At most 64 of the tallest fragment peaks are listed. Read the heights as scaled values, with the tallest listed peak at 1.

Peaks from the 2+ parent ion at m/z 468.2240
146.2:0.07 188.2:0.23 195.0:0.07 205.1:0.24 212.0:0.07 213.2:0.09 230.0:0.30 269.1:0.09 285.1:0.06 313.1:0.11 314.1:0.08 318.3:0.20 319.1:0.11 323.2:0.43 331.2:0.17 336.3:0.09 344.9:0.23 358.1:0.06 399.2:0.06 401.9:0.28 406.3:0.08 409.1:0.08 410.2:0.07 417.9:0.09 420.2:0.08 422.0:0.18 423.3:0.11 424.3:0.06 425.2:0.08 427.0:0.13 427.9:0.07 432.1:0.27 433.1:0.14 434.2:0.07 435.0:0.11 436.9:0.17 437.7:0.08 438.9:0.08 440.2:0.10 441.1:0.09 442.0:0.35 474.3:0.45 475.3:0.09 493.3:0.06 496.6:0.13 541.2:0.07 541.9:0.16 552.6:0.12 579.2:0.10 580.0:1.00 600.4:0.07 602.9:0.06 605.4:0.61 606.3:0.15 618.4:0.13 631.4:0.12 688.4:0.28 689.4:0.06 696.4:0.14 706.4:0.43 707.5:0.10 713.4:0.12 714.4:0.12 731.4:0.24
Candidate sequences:
1) DNTMRLW (99%)
Chemical formula: C40H62N12O12S
Precursor error: +0.4 ppm
Matched intensity: 37%
Bonds covered: 5 of 6
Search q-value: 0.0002
Protein: Eukaryotic translation initiation factor 3 subunit I (sum1, P79083)
Location: 73-79
Neutral mass: 934.433 Da
Residues the ladder does not order: D1-N2
What each peak is:
205.1,y1
212.0,b2-H2O
213.2,b2-NH3
230.0,b2
313.1,b3-H2O
318.3,y2
331.2,b3
474.3,y3
475.3,y3 isotope
600.4,b5-H2O
605.4,y4
606.3,y4 isotope
618.4,b5
688.4,y5-H2O
706.4,y5
707.5,y5 isotope
713.4,b6-H2O
731.4,b6

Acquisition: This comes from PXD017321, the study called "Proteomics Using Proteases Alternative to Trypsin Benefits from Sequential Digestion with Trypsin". The biological source of the sample is Schizosaccharomyces pombe OY26. Experimental condition: strain: oy26; material: whole cell lysate; extract: in-gel digest with AspN. The protease here was Asp-N. These are CID spectra acquired on LTQ Orbitrap Elite. MS2 resolution: low (0.5 m/z tolerance).